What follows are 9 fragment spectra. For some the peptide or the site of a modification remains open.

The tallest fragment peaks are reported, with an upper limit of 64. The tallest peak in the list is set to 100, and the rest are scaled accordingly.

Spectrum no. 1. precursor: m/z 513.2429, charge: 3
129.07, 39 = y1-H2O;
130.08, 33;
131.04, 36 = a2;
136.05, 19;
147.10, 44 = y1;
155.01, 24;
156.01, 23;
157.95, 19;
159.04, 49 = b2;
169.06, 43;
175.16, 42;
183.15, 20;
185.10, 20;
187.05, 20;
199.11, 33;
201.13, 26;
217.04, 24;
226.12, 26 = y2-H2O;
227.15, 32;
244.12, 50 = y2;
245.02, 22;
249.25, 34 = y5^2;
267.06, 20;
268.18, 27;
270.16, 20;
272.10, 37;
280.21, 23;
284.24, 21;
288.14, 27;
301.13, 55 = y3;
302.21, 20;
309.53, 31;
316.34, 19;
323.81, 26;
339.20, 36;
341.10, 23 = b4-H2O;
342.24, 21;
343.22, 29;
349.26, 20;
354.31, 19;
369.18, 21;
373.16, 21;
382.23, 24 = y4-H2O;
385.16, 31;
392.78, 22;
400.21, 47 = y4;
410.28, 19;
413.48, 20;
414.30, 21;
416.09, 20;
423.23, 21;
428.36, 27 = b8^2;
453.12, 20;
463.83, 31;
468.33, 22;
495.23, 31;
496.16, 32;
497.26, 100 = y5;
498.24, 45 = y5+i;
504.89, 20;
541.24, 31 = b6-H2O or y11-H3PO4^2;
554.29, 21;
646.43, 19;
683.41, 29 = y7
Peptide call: SAAESIS(ph)ESVPVGPK, 40% / SAAES(ph)ISESVPVGPK, 40% / SAAESISES(ph)VPVGPK, 20%

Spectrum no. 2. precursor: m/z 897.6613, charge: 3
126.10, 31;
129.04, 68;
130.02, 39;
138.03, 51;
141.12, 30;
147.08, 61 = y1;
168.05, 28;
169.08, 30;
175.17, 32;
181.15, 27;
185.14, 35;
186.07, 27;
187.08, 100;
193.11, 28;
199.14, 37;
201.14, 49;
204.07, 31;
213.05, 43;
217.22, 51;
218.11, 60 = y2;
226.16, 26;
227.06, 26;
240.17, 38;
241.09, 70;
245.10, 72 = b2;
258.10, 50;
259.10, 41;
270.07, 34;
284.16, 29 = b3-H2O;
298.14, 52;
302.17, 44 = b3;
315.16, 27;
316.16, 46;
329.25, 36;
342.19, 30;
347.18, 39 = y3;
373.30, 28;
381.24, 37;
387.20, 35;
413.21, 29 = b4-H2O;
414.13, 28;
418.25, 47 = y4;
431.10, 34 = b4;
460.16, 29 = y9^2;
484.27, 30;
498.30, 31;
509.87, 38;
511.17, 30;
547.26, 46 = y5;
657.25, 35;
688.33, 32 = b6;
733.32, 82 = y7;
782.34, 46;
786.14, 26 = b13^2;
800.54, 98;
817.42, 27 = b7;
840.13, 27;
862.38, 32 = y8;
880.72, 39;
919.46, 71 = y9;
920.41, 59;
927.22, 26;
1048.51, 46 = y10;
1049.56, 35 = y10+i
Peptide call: DEGEQEEEEGET(ph)EAEGEGEEAEAK with an M+1 precursor, 99%
Mods: phosphorylation on T12 | Molecular formula: C101H153N26O58P

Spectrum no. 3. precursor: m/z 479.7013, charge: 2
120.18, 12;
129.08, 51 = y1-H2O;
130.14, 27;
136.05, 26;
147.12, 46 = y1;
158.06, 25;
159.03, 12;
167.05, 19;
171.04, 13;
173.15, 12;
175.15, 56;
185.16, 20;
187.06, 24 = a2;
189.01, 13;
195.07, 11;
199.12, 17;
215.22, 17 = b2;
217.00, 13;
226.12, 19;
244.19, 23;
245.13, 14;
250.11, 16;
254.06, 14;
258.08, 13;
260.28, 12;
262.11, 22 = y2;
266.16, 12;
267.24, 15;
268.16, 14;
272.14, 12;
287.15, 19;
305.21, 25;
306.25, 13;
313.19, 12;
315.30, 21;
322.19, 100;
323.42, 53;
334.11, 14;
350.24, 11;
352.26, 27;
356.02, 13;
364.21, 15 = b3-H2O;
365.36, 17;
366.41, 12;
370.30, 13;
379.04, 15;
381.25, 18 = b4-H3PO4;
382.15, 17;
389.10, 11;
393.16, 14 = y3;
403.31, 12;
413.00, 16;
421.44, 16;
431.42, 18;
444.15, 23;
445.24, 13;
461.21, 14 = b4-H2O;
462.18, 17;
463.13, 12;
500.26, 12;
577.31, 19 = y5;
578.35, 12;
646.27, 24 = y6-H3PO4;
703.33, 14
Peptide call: LTS(ph)PSMDK, 98%
Mods: phosphorylation on S3 | Molecular formula: C36H64N9O17PS | Error: +0.2 ppm

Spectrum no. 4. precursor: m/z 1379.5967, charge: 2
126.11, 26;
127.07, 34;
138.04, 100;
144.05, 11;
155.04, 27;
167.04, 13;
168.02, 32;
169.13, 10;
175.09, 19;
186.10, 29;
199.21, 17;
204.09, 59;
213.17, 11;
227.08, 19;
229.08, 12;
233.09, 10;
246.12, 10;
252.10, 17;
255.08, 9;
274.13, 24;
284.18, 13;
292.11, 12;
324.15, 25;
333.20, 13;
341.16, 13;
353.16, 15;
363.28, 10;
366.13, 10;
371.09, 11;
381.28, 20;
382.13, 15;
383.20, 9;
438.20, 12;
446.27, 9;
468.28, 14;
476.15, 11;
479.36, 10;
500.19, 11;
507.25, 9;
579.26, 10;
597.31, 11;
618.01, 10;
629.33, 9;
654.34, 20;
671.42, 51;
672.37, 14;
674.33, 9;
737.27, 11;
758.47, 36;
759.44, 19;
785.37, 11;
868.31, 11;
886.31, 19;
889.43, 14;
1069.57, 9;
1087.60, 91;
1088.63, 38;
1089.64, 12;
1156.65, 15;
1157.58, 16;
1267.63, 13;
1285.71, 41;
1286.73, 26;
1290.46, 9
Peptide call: none found

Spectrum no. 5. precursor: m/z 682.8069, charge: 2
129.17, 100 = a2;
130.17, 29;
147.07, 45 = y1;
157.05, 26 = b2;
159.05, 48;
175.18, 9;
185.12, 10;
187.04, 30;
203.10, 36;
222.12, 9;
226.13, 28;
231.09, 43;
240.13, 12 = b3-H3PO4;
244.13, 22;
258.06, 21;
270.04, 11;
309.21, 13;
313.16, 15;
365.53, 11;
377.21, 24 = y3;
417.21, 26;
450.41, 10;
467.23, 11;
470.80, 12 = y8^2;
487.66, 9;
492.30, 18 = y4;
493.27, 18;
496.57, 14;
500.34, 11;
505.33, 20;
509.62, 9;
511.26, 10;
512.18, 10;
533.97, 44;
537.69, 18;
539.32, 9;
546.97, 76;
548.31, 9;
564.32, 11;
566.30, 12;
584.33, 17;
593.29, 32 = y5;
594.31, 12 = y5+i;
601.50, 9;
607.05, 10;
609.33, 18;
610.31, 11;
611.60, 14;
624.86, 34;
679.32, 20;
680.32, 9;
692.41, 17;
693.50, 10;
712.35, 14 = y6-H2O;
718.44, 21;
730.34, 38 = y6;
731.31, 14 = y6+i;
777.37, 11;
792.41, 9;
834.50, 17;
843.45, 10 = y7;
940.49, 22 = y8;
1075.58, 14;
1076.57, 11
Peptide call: GVT(ph)SPLHTDTEK, 85% / GVTS(ph)PLHTDTEK, 15%
Mods: phosphorylation on T3 | Molecular formula: C54H90N15O24P | Error: -2.1 ppm

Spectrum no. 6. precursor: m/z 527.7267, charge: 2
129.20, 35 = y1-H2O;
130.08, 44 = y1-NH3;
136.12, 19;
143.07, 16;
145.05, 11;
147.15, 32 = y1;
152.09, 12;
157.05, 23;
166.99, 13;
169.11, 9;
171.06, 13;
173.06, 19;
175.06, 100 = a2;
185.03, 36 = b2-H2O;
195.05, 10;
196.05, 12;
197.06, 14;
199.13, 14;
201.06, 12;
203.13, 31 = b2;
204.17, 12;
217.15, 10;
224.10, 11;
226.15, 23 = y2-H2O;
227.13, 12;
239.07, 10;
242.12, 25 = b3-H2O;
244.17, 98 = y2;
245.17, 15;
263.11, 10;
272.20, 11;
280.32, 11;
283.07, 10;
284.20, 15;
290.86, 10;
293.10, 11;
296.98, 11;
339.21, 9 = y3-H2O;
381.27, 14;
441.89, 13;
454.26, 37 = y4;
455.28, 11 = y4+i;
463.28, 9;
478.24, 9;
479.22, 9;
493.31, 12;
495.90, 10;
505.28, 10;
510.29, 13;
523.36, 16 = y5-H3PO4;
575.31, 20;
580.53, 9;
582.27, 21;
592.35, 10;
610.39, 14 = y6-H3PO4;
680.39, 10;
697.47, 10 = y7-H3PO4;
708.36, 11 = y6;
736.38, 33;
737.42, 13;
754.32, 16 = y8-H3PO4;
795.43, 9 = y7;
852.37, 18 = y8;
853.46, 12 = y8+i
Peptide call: DSGSSS(ph)PLPK, 85% / DSGSS(ph)SPLPK, 10%
Mods: phosphorylation on S6 | Molecular formula: C40H68N11O20P | Error: +0.8 ppm

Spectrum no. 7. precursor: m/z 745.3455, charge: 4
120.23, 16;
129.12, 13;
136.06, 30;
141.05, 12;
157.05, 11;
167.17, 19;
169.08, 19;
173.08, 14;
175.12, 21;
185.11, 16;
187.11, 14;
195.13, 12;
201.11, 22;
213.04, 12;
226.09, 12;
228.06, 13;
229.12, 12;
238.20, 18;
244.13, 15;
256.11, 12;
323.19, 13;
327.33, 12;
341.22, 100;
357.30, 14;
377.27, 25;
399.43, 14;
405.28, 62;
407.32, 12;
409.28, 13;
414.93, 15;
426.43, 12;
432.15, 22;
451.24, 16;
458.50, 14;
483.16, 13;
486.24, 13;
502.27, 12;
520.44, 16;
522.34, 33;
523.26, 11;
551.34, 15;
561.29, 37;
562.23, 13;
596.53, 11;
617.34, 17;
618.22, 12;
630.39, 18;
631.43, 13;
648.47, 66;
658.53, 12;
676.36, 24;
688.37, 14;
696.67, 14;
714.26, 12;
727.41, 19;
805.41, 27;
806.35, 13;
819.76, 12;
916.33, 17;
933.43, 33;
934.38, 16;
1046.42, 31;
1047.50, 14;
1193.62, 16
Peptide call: unknown

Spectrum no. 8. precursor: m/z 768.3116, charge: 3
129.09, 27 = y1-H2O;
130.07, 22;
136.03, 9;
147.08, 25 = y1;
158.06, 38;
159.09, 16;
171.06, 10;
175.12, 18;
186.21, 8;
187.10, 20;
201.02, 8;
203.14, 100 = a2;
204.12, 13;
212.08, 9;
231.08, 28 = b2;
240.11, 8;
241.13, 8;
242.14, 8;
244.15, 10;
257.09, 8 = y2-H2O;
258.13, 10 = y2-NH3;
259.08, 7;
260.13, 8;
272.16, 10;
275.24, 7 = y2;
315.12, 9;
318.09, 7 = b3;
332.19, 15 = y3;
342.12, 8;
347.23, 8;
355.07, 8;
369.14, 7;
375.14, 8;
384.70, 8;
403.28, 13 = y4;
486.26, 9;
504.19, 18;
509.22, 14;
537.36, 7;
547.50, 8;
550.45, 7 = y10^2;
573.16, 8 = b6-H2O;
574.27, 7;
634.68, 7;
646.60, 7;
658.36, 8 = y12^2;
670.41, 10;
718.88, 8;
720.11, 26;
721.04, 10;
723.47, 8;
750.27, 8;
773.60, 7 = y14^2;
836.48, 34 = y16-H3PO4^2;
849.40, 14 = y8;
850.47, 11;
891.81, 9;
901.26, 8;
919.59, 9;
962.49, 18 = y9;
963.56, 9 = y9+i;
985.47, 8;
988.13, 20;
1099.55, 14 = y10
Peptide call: MVSSEGS(ph)TESEHLEGMEAGQK, 55% / MVSSEGST(ph)ESEHLEGMEAGQK, 15% / MVSSEGSTES(ph)EHLEGMEAGQK, 15% / MVSS(ph)EGSTESEHLEGMEAGQK, 10%

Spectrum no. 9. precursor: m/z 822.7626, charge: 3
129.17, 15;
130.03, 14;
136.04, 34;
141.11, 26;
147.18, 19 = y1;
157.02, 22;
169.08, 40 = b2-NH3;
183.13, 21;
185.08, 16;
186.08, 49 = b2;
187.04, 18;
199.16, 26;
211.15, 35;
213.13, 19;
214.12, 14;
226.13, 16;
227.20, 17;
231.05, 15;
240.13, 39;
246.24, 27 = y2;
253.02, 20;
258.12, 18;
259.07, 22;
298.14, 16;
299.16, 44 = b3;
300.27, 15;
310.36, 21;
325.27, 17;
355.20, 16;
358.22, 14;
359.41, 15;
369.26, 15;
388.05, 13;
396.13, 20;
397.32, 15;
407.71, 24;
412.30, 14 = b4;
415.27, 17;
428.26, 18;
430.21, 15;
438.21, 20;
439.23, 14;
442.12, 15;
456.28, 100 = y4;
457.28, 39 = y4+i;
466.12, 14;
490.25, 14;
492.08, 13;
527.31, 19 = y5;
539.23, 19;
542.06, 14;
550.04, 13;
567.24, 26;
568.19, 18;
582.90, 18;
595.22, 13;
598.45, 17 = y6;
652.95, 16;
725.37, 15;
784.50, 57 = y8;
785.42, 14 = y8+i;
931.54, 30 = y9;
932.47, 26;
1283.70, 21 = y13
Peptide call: GQLISS(ph)PTFTAPAALFGEAAPLVK, 70% / GQLIS(ph)SPTFTAPAALFGEAAPLVK, 10% / GQLISSPT(ph)FTAPAALFGEAAPLVK, 10% / GQLISSPTFT(ph)APAALFGEAAPLVK, 5%

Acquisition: Sample source (organism): Mus musculus. The instrument in this experiment was Orbitrap Fusion Lumos. Fragment tolerance: 0.5 m/z.